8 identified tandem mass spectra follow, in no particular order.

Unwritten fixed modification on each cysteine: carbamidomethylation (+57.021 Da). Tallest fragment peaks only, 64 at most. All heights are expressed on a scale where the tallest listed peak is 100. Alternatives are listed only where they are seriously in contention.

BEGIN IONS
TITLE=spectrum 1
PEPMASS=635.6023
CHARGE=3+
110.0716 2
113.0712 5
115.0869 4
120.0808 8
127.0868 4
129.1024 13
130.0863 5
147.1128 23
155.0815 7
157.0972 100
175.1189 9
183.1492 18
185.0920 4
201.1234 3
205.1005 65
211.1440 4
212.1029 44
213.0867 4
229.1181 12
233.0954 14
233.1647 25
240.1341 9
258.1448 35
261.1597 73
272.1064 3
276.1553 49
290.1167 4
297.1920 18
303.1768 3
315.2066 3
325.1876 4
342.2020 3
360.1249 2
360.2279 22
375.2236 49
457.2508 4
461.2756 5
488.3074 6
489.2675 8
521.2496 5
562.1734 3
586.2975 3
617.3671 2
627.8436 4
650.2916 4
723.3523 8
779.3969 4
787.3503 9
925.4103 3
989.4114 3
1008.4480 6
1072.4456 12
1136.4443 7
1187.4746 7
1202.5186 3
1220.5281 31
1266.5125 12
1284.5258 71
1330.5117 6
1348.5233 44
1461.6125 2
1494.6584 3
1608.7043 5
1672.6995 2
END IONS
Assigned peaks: {"y1+ +R": 175.1189, "y2+ +Q": 303.1768, "y4+ +AM(+15.99)": 521.2496, "y5+ +E": 650.2916, "y6+ +H": 787.3503, "y8+ +SD": 989.4114, "y9+ +M(+15.99)": 1136.4443, "y11+ +PD": 1348.5233, "y12+ +L": 1461.6125, "y15+ +GGP": 1672.6995, "b2+ +TM": 233.0954, "b3+ +G": 290.1167, "y4-CH4SO+": 457.2508, "y5-CH4SO+": 586.2975, "y6-CH4SO+": 723.3523, "y8-CH4SO+": 925.4103, "y9-CH4SO+": 1072.4456, "y10-CH4SO+": 1187.4746, "y11-CH4SO+": 1284.5258, "y11-H2O+": 1330.5117, "y13-CH4SO+": 1494.6584, "y15-CH4SO+": 1608.7043, "b3-H2O+": 272.1064, "a2+": 205.1005, "immonium H": 110.0716}
Ranked matches:
#1 TMGGPLPDM(+15.99)SDHEAM(+15.99)QR (very high)
Modifications: oxidation on M9 and oxidation on M15 | Molecular formula: C75H121N23O29S3 | Share of listed intensity explained: 32% | Cleavages seen: 11 of 16 | Species: Spodoptera frugiperda

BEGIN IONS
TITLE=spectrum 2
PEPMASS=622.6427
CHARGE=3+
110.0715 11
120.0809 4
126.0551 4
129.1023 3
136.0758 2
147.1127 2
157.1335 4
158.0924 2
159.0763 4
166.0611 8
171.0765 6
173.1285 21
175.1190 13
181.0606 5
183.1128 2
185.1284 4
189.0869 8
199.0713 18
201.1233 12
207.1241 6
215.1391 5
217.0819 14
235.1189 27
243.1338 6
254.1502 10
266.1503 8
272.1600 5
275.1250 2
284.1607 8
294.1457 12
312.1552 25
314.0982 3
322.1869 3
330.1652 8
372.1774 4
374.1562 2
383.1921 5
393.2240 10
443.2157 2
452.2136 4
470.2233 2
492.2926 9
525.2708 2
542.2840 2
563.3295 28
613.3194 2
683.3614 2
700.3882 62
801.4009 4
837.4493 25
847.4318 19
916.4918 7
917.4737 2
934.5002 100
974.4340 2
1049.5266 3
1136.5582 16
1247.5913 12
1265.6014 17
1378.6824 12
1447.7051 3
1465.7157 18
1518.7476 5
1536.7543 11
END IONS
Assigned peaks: {"y1+ +R": 175.1190, "y2+ +F": 322.1869, "y3+ +A": 393.2240, "y4+ +V": 492.2926, "y5+ +A": 563.3295, "y6+ +H": 700.3882, "y7+ +H": 837.4493, "y8+ +P": 934.5002, "y9+ +D": 1049.5266, "y9++": 525.2708, "y10+ +S": 1136.5582, "y11+ +E": 1265.6014, "y12+ +L": 1378.6824, "y13+ +S": 1465.7157, "y14+ +A": 1536.7543, "b2+ +ES": 217.0819, "b3+ +I": 330.1652, "y1-NH3+": 158.0924, "y6-NH3+": 683.3614, "y8-NH3+": 917.4737, "y11-H2O+": 1247.5913, "y13-H2O+": 1447.7051, "y14-H2O+": 1518.7476, "b2-H2O+": 199.0713, "b3-H2O+": 312.1552, "b4-H2O+": 383.1921, "b5-H2O+": 470.2233, "a2+": 189.0869, "internal IA-CO": 157.1335, "internal AS": 159.0763, "internal SI-CO": 173.1285, "internal SI-H2O": 183.1128, "internal IA": 185.1284, "internal SI": 201.1233, "internal PH-CO": 207.1241, "internal LE-CO": 215.1391, "internal PH": 235.1189, "internal LE": 243.1338, "internal SIA-H2O": 254.1502, "internal SIA": 272.1600, "internal HH": 275.1250, "internal PHH": 372.1774, "internal PHHA": 443.2157, "internal PHHAV": 542.2840, "internal PHHAVA": 613.3194, "immonium H": 110.0715, "immonium F": 120.0809}
Ranked matches:
#1 ESIASLESDPHHAVAFR (very high)
Modifications: none | Molecular formula: C81H124N24O27 | Share of listed intensity explained: 85% | Cleavages seen: 15 of 16

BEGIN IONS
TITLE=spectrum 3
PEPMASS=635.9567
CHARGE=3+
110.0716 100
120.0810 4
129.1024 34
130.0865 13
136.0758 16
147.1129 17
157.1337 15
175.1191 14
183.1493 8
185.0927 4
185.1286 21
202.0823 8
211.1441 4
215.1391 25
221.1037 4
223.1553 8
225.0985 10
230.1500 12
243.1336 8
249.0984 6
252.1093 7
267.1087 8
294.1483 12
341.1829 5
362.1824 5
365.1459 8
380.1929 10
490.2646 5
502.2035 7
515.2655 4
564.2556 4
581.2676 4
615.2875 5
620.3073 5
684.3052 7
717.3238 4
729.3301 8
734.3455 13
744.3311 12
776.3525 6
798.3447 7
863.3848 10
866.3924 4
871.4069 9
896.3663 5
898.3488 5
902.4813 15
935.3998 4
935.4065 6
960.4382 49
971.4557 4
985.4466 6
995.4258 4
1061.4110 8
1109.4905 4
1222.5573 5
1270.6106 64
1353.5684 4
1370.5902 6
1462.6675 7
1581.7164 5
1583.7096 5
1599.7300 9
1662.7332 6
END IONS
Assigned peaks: {"y1+ +K": 147.1129, "y2+ +M(+15.99)": 294.1483, "y5+ +FNE": 684.3052, "y6+ +N": 798.3447, "y7+ +H": 935.4065, "b2+ +LE": 243.1336, "b3+ +H": 380.1929, "b5+ +SN": 581.2676, "b6+ +Y": 744.3311, "b8+ +IN": 971.4557, "b10+ +HN": 1222.5573, "y1-H2O+": 129.1024, "y1-NH3+": 130.0865, "y2-CH4SO+": 230.1500, "y5-CH4SO+": 620.3073, "y6-CH4SO+": 734.3455, "y7-CH4SO+": 871.4069, "y8-CH4SO+": 985.4466, "y12-CH4SO+": 1462.6675, "y13-CH4SO+": 1599.7300, "b3-H2O+": 362.1824, "a2+": 215.1391, "internal SNY": 365.1459, "internal HSNY": 502.2035, "immonium H": 110.0716, "immonium F": 120.0810, "immonium Y": 136.0758}
Ranked matches:
#1 LEHSNYINHNFNEM(+15.99)K (very high)
Modifications: oxidation on M14 | Molecular formula: C82H120N24O27S | Share of listed intensity explained: 51% | Cleavages seen: 9 of 14

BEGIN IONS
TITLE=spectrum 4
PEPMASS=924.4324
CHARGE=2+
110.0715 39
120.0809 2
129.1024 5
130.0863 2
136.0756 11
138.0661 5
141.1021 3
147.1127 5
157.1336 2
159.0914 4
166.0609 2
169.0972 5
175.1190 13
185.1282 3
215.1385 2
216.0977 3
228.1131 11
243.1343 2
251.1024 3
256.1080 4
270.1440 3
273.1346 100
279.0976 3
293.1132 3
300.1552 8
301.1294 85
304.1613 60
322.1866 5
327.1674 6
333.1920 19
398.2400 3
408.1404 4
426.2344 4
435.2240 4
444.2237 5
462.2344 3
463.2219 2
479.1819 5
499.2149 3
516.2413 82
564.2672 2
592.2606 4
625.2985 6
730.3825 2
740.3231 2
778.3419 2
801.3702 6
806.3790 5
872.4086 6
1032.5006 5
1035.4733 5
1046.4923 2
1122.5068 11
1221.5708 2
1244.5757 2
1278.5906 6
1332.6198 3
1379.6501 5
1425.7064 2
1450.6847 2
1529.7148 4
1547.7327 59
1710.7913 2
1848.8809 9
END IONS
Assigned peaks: {"y1+ +R": 175.1190, "y2+ +E": 304.1613, "y4+ +PD": 516.2413, "y7+ +GLD": 801.3702, "y8+ +A": 872.4086, "y9+ +Y": 1035.4733, "y10+ +S": 1122.5068, "y11+ +V": 1221.5708, "y12+ +G": 1278.5906, "y13+ +T": 1379.6501, "y14+ +A": 1450.6847, "y15+ +P": 1547.7327, "y16+ +Y": 1710.7913, "b2+ +HY": 301.1294, "b13+": 1332.6198, "y4-NH3+": 499.2149, "y15-H2O+": 1529.7148, "a2+": 273.1346, "internal PA-CO": 141.1021, "internal PA": 169.0972, "internal SY": 251.1024, "internal PAT": 270.1440, "internal PATG": 327.1674, "internal PATGV": 426.2344, "immonium H": 110.0715, "immonium Y": 136.0756}
Ranked matches:
#1 HYPATGVSYAGLDPDER (very high)
Modifications: none | Molecular formula: C81H118N22O28 | Share of listed intensity explained: 77% | Cleavages seen: 13 of 16

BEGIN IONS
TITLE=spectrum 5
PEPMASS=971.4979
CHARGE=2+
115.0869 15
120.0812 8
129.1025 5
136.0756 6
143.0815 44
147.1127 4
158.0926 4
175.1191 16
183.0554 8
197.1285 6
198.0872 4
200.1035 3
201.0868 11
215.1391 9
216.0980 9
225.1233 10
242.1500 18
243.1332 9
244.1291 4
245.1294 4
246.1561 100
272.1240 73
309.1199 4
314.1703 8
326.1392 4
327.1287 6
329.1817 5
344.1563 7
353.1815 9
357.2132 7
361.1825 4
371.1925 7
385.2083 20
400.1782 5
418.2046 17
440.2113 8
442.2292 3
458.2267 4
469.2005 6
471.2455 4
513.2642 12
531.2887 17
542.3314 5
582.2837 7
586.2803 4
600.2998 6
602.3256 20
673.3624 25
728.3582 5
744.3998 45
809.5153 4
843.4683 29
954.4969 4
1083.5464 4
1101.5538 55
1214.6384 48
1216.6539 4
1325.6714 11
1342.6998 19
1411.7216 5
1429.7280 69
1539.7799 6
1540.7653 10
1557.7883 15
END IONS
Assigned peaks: {"y1+ +R": 175.1191, "y2+ +A": 246.1561, "y3+ +D": 361.1825, "y4+ +G": 418.2046, "y5+ +L": 531.2887, "y6+ +A": 602.3256, "y7+ +A": 673.3624, "y8+ +A": 744.3998, "y9+ +V": 843.4683, "y11+ +EE": 1101.5538, "y12+ +L": 1214.6384, "y13+ +Q": 1342.6998, "y14+ +S": 1429.7280, "y15+ +Q": 1557.7883, "b2+ +AA": 143.0815, "b3+ +E": 272.1240, "b4+ +L": 385.2083, "b5+ +Q": 513.2642, "b6+ +S": 600.2998, "b7+ +Q": 728.3582, "y1-NH3+": 158.0926, "y3-NH3+": 344.1563, "y10-H2O+": 954.4969, "y11-H2O+": 1083.5464, "y13-NH3+": 1325.6714, "y15-H2O+": 1539.7799, "y15-NH3+": 1540.7653, "b6-H2O+": 582.2837, "a2+": 115.0869, "a3+": 244.1291, "a4+": 357.2132, "internal QS-H2O": 198.0872, "internal AE": 201.0868, "internal EL-CO": 215.1391, "internal QS": 216.0980, "internal EL-H2O": 225.1233, "internal LQ": 242.1500, "internal EL": 243.1332, "internal AEL": 314.1703, "internal LQS": 329.1817, "internal ELQ-H2O": 353.1815, "internal ELQ": 371.1925, "internal AELQ": 442.2292, "internal ELQS": 458.2267, "internal LEEV": 471.2455}
Ranked matches:
#1 AAELQSQLEEVAAALGDAR (very high)
Modifications: none | Molecular formula: C81H136N24O31 | Share of listed intensity explained: 89% | Cleavages seen: 16 of 18 | Species: Spodoptera frugiperda

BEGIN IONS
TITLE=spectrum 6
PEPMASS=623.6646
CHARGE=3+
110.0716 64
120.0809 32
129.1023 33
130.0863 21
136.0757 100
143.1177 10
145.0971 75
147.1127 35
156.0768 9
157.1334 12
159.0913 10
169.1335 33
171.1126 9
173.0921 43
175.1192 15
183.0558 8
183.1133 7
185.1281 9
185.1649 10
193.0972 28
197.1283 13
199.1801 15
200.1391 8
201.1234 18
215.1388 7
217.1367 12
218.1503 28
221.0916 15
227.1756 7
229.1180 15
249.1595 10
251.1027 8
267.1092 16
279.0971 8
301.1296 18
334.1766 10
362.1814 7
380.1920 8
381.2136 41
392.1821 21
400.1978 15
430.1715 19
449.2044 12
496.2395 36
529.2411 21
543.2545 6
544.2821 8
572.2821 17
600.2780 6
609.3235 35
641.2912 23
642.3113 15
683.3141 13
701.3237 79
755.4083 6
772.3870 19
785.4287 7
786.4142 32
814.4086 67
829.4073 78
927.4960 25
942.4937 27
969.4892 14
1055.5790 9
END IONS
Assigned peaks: {"y1+ +K": 147.1127, "y2+ +A": 218.1503, "y3+ +Y": 381.2136, "y4+ +D": 496.2395, "y5+ +L": 609.3235, "y6+ +Y": 772.3870, "y7+ +G": 829.4073, "y8+ +L": 942.4937, "y9+ +L": 1055.5790, "b2+ +TA": 173.0921, "b5+ +VYH": 572.2821, "b6+ +E": 701.3237, "b7+ +I": 814.4086, "b8+ +L": 927.4960, "y1-H2O+": 129.1023, "y1-NH3+": 130.0863, "y2-H2O+": 200.1391, "y2-NH3+": 201.1234, "b6-H2O+": 683.3141, "a2+": 145.0971, "a7+": 786.4142, "internal AV-CO": 143.1177, "internal AV": 171.1126, "internal GY-CO": 193.0972, "internal IL-CO": 199.1801, "internal GY": 221.0916, "internal IL": 227.1756, "internal LD": 229.1180, "internal DY-CO": 251.1027, "internal HE": 267.1092, "internal DY": 279.0971, "internal YH": 301.1296, "internal AVY": 334.1766, "internal HEI-H2O": 362.1814, "internal HEI": 380.1920, "internal YLD": 392.1821, "internal VYH": 400.1978, "internal YHE": 430.1715, "internal GYLD": 449.2044, "internal VYHE": 529.2411, "internal YHEI": 543.2545, "immonium H": 110.0716, "immonium Y": 136.0757}
Ranked matches:
#1 TAVYHEILLGYLDYAK (very high)
Modifications: none | Molecular formula: C89H133N19O25 | Share of listed intensity explained: 82% | Cleavages seen: 12 of 15

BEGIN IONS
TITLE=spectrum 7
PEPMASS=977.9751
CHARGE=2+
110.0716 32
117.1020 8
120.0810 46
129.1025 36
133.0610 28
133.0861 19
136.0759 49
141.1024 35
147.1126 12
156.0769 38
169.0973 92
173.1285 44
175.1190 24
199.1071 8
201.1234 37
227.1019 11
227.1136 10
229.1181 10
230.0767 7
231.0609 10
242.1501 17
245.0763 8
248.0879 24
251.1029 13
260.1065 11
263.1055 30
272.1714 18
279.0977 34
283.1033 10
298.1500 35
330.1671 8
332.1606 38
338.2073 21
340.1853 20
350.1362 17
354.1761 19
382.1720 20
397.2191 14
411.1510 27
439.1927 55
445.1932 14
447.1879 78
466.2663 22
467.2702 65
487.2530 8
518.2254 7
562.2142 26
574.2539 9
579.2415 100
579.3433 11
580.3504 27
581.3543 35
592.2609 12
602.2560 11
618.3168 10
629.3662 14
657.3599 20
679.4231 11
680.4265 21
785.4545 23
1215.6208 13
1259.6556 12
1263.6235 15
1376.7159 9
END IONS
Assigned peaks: {"y1+ +N": 133.0610, "y2+ +D": 248.0879, "y3+ +Y": 411.1510, "y5+ +PA": 579.2415, "b2+ +SL": 201.1234, "b3+ +E": 330.1671, "b4+ +D": 445.1932, "b5+ +F": 592.2609, "b11+": 1263.6235, "b12+ +L": 1376.7159, "y2-H2O+": 230.0767, "y2-NH3+": 231.0609, "y5-NH3+": 562.2142, "b5-H2O+": 574.2539, "a2+": 173.1285, "internal PAY": 332.1606, "internal PEL": 340.1853, "internal AYD": 350.1362, "internal PAYD": 447.1879, "internal PELF": 487.2530, "internal PELFGL": 657.3599, "immonium F": 120.0810, "immonium Y": 136.0759}
Ranked matches:
#1 SLEDFKPELFGLPAYDN (very high)
Modifications: none | Molecular formula: C91H131N19O29 | Share of listed intensity explained: 41% | Cleavages seen: 9 of 16 | Species: Spodoptera frugiperda

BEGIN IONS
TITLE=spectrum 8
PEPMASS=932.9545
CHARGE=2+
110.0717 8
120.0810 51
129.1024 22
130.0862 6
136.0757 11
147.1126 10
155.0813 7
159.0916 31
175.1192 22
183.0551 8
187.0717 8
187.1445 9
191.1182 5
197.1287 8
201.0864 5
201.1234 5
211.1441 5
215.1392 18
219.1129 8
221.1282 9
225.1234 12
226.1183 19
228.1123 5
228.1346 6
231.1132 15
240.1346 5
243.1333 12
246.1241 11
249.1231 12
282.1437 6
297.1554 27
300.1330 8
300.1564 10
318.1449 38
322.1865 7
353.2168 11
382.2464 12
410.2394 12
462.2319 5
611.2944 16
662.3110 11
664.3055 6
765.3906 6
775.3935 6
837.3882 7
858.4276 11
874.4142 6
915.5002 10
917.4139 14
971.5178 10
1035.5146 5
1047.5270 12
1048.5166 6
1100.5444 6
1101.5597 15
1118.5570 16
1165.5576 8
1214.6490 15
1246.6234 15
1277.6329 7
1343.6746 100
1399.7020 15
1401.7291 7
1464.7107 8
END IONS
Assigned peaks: {"y1+ +R": 175.1192, "y4+ +WYS": 611.2944, "y6+ +PE": 837.3882, "y8+ +LP": 1047.5270, "y9+ +A": 1118.5570, "y11+ +GA": 1246.6234, "y12+ +P": 1343.6746, "b2+ +FT": 249.1231, "y7-NH3+": 917.4139, "y9-H2O+": 1100.5444, "b2-H2O+": 231.1132, "b3-H2O+": 318.1449, "a2+": 221.1282, "internal PG": 155.0813, "internal LP": 211.1441, "internal PGA": 226.1183, "internal PGAA": 297.1554, "internal AALP": 353.2168, "internal PGAAL": 410.2394, "immonium F": 120.0810, "immonium Y": 136.0757, "immonium W": 159.0916}
Ranked matches:
#1 FTSWPGAALPPEWYSR (very high)
Modifications: none | Molecular formula: C90H121N21O23 | Share of listed intensity explained: 55% | Cleavages seen: 8 of 15

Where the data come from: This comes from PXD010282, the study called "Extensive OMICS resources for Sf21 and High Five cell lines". The study's record names Spodoptera frugiperda and Trichoplusia ni. The sample was digested using trypsin. Charge deconvolution was applied to those fragments whose charge was readable.